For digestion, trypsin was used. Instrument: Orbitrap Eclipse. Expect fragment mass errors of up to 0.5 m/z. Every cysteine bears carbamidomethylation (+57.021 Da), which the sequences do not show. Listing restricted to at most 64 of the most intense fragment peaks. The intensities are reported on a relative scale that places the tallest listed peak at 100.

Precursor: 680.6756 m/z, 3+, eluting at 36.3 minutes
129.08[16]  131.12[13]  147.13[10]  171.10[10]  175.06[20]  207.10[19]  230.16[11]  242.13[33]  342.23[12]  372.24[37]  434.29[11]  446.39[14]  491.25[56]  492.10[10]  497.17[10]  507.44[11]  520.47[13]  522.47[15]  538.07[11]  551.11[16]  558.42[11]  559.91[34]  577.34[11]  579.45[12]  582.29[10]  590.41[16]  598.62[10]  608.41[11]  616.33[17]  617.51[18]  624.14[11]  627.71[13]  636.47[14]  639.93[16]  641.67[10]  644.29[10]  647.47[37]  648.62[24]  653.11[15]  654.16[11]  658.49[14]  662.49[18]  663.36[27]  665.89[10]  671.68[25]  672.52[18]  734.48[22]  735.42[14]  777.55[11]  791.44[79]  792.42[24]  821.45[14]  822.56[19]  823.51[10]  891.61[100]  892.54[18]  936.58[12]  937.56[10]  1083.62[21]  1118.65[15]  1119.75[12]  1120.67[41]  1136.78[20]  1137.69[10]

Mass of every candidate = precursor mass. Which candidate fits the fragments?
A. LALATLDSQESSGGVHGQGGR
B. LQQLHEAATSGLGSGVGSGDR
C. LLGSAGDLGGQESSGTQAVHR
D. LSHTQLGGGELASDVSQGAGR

Selected: B, LQQLHEAATSGLGSGVGSGDR. b and y ions matched in the spectrum: 2 for A, 13 for B, 2 for C and 2 for D.

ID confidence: 99%
Fragment matches:
175.06	y1
434.29	y4
491.25	y5
590.41	y6
647.47	y7
734.48	y8
791.44	y9
242.13	b2
891.61	b8
446.39	b8²⁺
497.17	b9²⁺
1136.78	b11
559.91	b11-H2O²⁺
492.10	y5 iso1
735.42	y8 iso1
792.42	y9 iso1
892.54	b8 iso1
1137.69	b11 iso1